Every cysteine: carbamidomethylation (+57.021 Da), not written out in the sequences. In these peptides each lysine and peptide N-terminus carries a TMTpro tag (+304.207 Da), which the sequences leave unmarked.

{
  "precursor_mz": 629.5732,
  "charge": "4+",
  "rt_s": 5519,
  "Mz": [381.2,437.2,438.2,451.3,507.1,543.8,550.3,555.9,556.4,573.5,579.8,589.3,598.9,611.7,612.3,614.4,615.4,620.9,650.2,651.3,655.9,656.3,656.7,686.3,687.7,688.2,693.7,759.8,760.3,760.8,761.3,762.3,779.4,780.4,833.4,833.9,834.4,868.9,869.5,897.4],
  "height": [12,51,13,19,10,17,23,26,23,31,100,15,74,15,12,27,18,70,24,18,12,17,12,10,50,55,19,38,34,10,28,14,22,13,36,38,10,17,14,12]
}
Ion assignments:
y3 437.2
y3 13C 438.2
y4 550.3
b10++ 686.3
b11++ 759.8
y7 779.4
b12++ 833.9
b14++ 897.4
Assignment: NFTLPGHENGFFAGATLFDR
Estimated confidence: very high, 99%
Mods: only the fixed ones; Elemental formula: C110[13C]7H168N28[15N]2O32; Theoretical neutral mass: 2514.2616 Da; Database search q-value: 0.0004; Species: Streptomyces formicae; Observed mass: 2514.264 Da

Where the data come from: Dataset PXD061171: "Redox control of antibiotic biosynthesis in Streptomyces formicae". Sample from Streptomyces formicae. Enzyme: trypsin. Fragmentation was carried out by CID, with Orbitrap Eclipse as the instrument. Fragment m/z values are accurate only to about 0.5.